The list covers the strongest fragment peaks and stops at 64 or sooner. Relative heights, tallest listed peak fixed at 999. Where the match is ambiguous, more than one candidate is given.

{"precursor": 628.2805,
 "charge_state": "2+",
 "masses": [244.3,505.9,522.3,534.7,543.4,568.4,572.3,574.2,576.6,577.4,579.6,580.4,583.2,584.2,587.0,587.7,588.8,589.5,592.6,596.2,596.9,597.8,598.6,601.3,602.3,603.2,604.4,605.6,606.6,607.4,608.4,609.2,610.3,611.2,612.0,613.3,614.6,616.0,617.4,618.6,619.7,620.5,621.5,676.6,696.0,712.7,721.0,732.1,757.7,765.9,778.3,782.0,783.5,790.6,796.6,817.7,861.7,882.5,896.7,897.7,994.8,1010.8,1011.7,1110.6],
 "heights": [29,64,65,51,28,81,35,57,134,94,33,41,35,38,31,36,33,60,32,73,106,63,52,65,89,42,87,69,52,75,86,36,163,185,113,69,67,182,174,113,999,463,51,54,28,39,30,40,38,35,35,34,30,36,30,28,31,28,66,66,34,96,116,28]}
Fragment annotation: 676.6 y6, 896.7 y8, 1010.8 y9, 580.4 b5, 861.7 b8
Best hit: NMNGYGSHTFK (prob. 0.85)
Theoretical neutral mass: 1254.5452 Da
Cleavages seen: 4 of 10
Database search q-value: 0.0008
Order not shown by the fragments: N1-M2, G4-Y5, G6-H8, T9-K11

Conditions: This one is from Selaginella moellendorffii. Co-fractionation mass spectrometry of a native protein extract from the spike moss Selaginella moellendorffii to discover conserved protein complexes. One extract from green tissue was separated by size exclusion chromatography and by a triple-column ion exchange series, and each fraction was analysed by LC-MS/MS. Conditions of this sample: run type: fraction series; material: green tissue; extract: native protein extract, size exclusion chromatography; fraction: SEC fraction 23. Protease for the digest: trypsin. What were the spectra measured on? Orbitrap Fusion Lumos. Fragment masses are of low resolution, good to about 0.5 m/z.